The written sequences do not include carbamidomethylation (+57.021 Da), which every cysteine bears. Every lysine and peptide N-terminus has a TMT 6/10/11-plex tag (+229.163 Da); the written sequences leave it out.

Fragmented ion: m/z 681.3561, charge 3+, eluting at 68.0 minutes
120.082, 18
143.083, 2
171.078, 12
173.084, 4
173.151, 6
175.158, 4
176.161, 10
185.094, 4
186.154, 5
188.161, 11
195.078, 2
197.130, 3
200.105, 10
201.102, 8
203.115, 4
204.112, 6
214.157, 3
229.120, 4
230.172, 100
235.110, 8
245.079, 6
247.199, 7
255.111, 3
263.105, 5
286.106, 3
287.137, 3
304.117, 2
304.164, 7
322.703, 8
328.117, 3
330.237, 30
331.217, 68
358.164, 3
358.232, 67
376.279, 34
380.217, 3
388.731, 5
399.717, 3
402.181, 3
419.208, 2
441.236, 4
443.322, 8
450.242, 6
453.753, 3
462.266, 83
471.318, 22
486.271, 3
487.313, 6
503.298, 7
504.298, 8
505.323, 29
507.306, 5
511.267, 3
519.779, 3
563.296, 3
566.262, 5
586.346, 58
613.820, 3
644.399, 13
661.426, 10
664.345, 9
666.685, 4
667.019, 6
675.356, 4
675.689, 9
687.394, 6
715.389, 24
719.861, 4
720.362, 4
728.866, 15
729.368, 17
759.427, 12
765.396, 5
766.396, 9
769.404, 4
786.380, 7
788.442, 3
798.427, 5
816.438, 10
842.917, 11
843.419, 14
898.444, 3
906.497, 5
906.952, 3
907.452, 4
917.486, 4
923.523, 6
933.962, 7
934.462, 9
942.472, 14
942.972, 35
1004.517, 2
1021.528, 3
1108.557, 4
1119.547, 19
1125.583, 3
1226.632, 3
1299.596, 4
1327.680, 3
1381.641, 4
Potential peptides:
- QIDETTSDFDREK - 99%
Elemental formula: C81[13C]8H142N20[15N]2O32 | Precursor mass error: +4.7 ppm | Cleavages seen: 12 of 12 | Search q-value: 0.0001 | Protein match: Chaperonin GroEL (groEL, B8FNT7) | Location: 350-362 | Observed mass: 2041.046 Da | Order not shown by the fragments: none
Identified fragments: imm F 120.082, ID internal 229.120, whole tag 230.172, DF-CO internal 235.110, DE internal 245.079, DF internal 263.105, TSD-H2O internal 286.106, TSD internal 304.117, y3-NH3^2 322.703, a1 330.237, y3^2 331.217, IDE internal 358.164, b1 358.232, y1 376.279, y4-NH3^2 380.217, y4^2 388.731, FDR internal 419.208, a2 443.322, y5-NH3^2 453.753, y5^2 462.266, b2 471.318, y2-H2O 487.313, y2 505.323, y6-NH3^2 511.267, y6^2 519.779, y7^2 563.296, b3 586.346, y8^2 613.820, y3-NH3 644.399, y3 661.426, y9^2 664.345, p-H2O^3 675.356, p-NH3^3 675.689, a4 687.394, b4 715.389, y10-H2O^2 719.861, y10-H2O^2 isotope 720.362, y10^2 728.866, y10^2 isotope 729.368, y4-NH3 759.427, y11^2 786.380, a5 788.442, b5-H2O 798.427, b5 816.438, y12^2 842.917, y12^2 isotope 843.419, y5-NH3 906.497, b6 917.486, y5 923.523, b7 1004.517, y6-NH3 1021.528, y7-NH3 1108.557, b8 1119.547, y7 1125.583, y8 1226.632, y9 1327.680, b10 1381.641

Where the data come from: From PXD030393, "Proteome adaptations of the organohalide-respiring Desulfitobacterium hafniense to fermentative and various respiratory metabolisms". In terms of species, the sample is from Desulfitobacterium hafniense DCB-2. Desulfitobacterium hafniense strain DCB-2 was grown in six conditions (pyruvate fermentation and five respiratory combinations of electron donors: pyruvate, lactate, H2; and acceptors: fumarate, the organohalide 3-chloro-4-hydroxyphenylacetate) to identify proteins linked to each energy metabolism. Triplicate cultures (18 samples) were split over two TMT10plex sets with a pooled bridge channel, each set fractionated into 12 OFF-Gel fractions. Conditions of this sample: strain: DCB-2; material: cells; extract: OFF-Gel peptide fraction; fraction: 01. Enzyme used for proteolysis: trypsin. Acquired on Orbitrap Fusion Lumos with HCD.